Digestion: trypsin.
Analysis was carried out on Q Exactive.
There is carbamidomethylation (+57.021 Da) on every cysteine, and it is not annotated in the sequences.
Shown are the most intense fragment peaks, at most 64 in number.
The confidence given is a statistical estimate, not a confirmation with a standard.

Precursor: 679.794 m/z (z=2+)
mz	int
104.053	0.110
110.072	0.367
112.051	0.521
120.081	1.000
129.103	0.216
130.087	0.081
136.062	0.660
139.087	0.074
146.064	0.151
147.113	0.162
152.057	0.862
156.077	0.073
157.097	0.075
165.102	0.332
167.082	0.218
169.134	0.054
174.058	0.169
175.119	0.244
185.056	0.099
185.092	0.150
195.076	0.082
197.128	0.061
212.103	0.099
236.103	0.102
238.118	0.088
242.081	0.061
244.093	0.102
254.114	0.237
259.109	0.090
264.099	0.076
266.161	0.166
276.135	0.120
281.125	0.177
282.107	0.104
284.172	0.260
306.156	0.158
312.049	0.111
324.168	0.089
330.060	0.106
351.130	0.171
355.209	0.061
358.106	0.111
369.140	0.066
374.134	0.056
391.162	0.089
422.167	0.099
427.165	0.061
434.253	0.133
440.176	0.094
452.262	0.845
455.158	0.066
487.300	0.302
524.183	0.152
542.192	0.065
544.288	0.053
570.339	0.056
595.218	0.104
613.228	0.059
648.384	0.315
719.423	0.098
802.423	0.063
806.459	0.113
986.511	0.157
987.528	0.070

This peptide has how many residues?
Residues: 12.

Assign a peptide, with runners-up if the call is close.
  [Acetyl]-MDS[Phospho]PSAPVPAHK: 0.95
  [Acetyl]-MDSPS[Phospho]APVPAHK: 0.05

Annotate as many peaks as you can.
imm(M): 104.053
imm(H): 110.072
y1-H2O: 129.103
y1-NH3: 130.087
a1: 146.064
y1: 147.113
b1: 174.058
y2-H2O: 266.161
y2: 284.172
PAH internal: 306.156
y3: 355.209
b3-H3PO4: 358.106
y4-H2O: 434.253
y4: 452.262
b4-H3PO4: 455.158
b5-H3PO4: 542.192
b6-H3PO4: 613.228
y6: 648.384
y7: 719.423
y8: 806.459